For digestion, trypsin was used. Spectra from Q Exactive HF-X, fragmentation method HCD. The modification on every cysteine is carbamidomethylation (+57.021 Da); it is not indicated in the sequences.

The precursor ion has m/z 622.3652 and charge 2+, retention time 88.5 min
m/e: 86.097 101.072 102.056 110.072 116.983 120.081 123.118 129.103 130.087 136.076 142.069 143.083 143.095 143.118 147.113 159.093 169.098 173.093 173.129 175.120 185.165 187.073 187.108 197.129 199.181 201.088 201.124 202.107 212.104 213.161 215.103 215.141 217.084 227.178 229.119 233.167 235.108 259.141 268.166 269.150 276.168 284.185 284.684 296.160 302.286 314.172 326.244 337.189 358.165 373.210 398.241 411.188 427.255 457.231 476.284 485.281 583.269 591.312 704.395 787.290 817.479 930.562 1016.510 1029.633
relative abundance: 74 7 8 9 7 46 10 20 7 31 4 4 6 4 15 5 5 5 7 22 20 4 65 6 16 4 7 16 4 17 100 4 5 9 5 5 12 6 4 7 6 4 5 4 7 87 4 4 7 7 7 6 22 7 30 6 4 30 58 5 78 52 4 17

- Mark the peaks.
  y(1) at 175.120, y(2) at 276.168, y(4) at 476.284, y(5) at 591.312, y(5)²⁺ at 296.160, y(6) at 704.395, y(7) at 817.479, y(8) at 930.562, y(9) at 1029.633, b(2) at 215.103, b(3) at 314.172, b(4) at 427.255, y(2)-NH3 at 259.141, a(2) at 187.108, internal SI-CO at 173.129, internal VI-CO at 185.165, internal IT-H2O at 197.129, internal IL-CO at 199.181, internal SI at 201.124, internal VI at 213.161, internal IT at 215.141, internal IL at 227.178, internal LD at 229.119, internal VIL at 326.244, immonium L/I at 86.097

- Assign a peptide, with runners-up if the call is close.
  DVVILLDSITR 99%

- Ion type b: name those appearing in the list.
  b2, b3 and b4.

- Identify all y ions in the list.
  y1, y2, y4, y5, y6, y7, y8 and y9.

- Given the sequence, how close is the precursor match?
  The calculated m/z is 622.3665, so the error is -2.0 ppm.

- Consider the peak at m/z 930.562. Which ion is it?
  It is y(8) at m/z 930.562: the last 8 residues (ILLDSITR), charge 1+.